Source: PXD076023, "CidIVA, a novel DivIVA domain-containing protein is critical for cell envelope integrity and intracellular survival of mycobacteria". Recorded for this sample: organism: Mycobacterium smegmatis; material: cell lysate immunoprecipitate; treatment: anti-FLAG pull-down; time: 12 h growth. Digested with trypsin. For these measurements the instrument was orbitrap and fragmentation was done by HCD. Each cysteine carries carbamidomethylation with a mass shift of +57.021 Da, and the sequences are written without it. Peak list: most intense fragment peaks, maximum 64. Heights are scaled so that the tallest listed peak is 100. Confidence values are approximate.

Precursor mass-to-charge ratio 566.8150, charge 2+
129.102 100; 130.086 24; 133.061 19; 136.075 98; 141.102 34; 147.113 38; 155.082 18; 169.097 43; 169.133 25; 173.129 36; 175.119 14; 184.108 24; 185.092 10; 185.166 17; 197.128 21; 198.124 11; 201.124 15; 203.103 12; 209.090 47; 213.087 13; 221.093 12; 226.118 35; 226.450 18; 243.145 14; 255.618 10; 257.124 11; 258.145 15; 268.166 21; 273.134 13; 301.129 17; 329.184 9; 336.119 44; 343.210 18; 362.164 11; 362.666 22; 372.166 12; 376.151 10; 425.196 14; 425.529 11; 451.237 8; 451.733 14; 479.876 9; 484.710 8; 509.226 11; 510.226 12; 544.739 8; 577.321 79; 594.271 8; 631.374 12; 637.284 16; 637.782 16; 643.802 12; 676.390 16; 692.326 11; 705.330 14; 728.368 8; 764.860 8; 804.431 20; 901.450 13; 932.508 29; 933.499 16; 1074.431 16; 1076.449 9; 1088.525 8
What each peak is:
| m/z | ion |
|---|---|
| 175.12 | y1 +R |
| 343.21 | y3 +PA |
| 577.32 | y5 +PH |
| 676.39 | y6 +V |
| 932.51 | y9 +GAQ |
| 201.12 | b2 +SL |
| 258.15 | b3 +G |
| 329.18 | b4 +A |
| 173.13 | a2 |
Candidate: SLGAQVPHPAR, confident
Modifications: none
Chemical formula: C49H81N17O14
Theoretical neutral mass: 1131.6149 Da
Intensity explained: 17%
Cleavages seen: 7 of 10
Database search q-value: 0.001
Precursor neutral mass: 1131.615 Da
Order taken from the database: S1-L2, P7-H8, P9-A10